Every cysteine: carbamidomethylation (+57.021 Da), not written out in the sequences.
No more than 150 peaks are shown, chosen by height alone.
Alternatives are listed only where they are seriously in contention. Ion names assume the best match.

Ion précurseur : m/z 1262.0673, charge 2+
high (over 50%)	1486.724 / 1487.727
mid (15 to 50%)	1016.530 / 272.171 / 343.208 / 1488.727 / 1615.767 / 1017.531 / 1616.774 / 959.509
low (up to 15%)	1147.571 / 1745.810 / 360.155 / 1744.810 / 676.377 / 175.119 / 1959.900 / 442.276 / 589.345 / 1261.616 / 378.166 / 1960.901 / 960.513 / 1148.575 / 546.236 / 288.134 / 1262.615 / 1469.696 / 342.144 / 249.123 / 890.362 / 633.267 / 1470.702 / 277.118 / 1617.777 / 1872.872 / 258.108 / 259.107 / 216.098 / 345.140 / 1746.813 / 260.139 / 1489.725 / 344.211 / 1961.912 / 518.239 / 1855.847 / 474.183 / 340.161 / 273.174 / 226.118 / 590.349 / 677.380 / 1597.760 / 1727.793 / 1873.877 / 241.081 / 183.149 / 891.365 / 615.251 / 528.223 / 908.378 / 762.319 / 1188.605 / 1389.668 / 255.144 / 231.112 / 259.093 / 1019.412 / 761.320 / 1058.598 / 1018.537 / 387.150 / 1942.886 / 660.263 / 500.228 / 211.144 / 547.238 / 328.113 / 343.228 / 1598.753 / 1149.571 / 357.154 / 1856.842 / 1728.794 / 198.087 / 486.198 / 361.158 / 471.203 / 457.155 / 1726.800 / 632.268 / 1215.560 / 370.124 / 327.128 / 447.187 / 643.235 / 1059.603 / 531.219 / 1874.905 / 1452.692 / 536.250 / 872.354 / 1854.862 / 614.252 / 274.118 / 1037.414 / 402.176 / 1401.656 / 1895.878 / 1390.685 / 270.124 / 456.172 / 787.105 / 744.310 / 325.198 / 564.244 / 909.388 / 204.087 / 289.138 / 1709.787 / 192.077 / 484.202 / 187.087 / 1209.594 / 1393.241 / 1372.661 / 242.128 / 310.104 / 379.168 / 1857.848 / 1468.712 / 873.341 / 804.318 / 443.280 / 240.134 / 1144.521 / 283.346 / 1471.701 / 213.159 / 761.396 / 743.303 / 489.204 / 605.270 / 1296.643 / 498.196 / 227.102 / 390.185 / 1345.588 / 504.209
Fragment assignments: 175.119 [y1+], 198.087 [int SQ-H2O], 216.098 [int SQ], 226.118 [int PQ], 227.102 [int EP], 241.081 [int EE-H2O], 249.123 [a2+], 255.144 [y2-NH3+], 258.108 [int QE], 259.093 [int EE], 259.107 [b2-H2O+], 260.139 [int TW-CO], 270.124 [int TW-H2O], 272.171 [y2+], 273.174 [y2+ 13C], 274.118 [int WS], 277.118 [b2+], 288.134 [int TW], 289.138 [int TW 13C], 325.198 [y3-H2O+], 327.128 [int SQE-H2O], 340.161 [int PQN], 343.208 [y3+], 344.211 [y3+ 13C], 345.140 [int SQE], 360.155 [b3-H2O+], 361.158 [b3-H2O+ 13C], 378.166 [b3+], 379.168 [b3+ 13C], 387.150 [int QEE], 402.176 [int WSQ], 442.276 [y4+], 443.280 [y4+ 13C], 471.203 [int PQNM], 474.183 [int SQEE], 484.202 [int QEEP], 518.239 [int PWSF], 528.223 [int PQNMG], 531.219 [int WSQE], 536.250 [a4+], 546.236 [b4-H2O+], 547.238 [b4-H2O+ 13C], 564.244 [b4+], 589.345 [y5+], 590.349 [y5+ 13C], 633.267 [b5-H2O+], 676.377 [y6+], 677.380 [y6+ 13C], 761.320 [b6-H2O+], 890.362 [b7-H2O+], 891.365 [b7-H2O+ 13C], 908.378 [b7+], 909.388 [b7+ 13C], 959.509 [y8+], 960.513 [y8+ 13C], 1016.530 [y9+], 1017.531 [y9+ 13C], 1018.537 [y9+ 13C2], 1019.412 [b8-H2O+], 1037.414 [b8+], 1147.571 [y10+], 1148.575 [y10+ 13C], 1149.571 [y10+ 13C2], 1389.668 [y12+], 1468.712 [y13-H2O+], 1469.696 [y13-NH3+], 1470.702 [y13-NH3+ 13C], 1471.701 [y13-NH3+ 13C2], 1486.724 [y13+], 1487.727 [y13+ 13C], 1488.727 [y13+ 13C2], 1489.725 [y13+ 13C3], 1597.760 [y14-H2O+], 1598.753 [y14-H2O+ 13C], 1615.767 [y14+], 1616.774 [y14+ 13C], 1617.777 [y14+ 13C2], 1726.800 [y15-H2O+], 1727.793 [y15-NH3+], 1728.794 [y15-NH3+ 13C], 1744.810 [y15+], 1745.810 [y15+ 13C], 1746.813 [y15+ 13C2], 1854.862 [y16-H2O+], 1855.847 [y16-NH3+], 1856.842 [y16-NH3+ 13C], 1857.848 [y16-NH3+ 13C2], 1872.872 [y16+], 1873.877 [y16+ 13C], 1942.886 [y17-NH3+], 1959.900 [y17+], 1960.901 [y17+ 13C], 1961.912 [y17+ 13C2]
Ranking:
1. EFTWSQEEPQNMGPWSFVAPR, probability 0.90
Mass error: -4.9 ppm
Intensity explained: 86%
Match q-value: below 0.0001
Order not fixed by the main ion series: E1-F2, Q10-N11, P14-W15

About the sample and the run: In terms of species, the sample is from Dicentrarchus labrax. Sample conditions: material: liver; time: 85 days of feeding. The digest was prepared with trypsin. The spectra were recorded on Q Exactive.